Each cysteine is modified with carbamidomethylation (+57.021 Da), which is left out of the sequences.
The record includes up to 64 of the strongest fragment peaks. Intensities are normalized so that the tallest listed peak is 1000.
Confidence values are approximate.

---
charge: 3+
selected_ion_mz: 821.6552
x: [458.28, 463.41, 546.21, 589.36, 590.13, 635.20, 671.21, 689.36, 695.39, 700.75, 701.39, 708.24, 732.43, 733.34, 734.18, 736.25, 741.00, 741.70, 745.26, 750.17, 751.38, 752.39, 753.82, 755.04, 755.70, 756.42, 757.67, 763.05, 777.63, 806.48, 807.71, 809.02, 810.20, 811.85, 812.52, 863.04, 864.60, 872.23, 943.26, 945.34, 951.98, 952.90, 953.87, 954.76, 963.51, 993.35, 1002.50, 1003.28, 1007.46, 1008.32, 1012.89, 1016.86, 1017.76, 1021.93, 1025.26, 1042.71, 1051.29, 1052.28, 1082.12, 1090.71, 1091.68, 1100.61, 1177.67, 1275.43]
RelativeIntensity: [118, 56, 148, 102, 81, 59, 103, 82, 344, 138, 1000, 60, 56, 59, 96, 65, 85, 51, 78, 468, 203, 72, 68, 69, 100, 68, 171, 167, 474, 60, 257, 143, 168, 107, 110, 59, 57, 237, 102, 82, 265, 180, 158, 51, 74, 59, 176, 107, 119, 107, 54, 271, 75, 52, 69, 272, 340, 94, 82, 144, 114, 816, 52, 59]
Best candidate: TYS[+79.9663]ECEDGTYSPEISWHHGK (low); else T[+79.9663]YSECEDGTYSPEISWHHGK (very low)
Localization is not certain.
Protein: Phosphatidylserine synthase 1 (Ptdss1, Q99LH2) | Species: Mus musculus | Measured neutral mass: 2461.944 Da
Annotated peaks, taking the likeliest candidate:
750.17  y13²⁺
1051.29  y18-H3PO4²⁺
1016.86  y17²⁺
951.98  y16²⁺
807.71  y14²⁺ or b14-H3PO4²⁺
872.23  y15²⁺
1090.71  y9
1091.68  y9 M+1
671.21  y11²⁺
589.36  y10²⁺
1025.26  b9-H3PO4
1275.43  b11-H3PO4
863.04  y15-H2O²⁺
733.34  y6-H2O
864.60  y7
1012.89  b17-H3PO4²⁺
1177.67  y10

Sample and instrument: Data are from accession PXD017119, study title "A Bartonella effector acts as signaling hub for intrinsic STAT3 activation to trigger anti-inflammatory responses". Organism: Mus musculus. Reduction/alkylation, Lys-C and trypsin digestion, C18 desalting, TiO2 phosphopeptide enrichment, LC-MS/MS on LTQ Orbitrap Elite. Sample conditions: strain: JAWS II; extract: TiO2 phosphopeptide enrichment. The measurements were made on LTQ Orbitrap Elite. Fragment masses are of low resolution, good to about 0.5 m/z.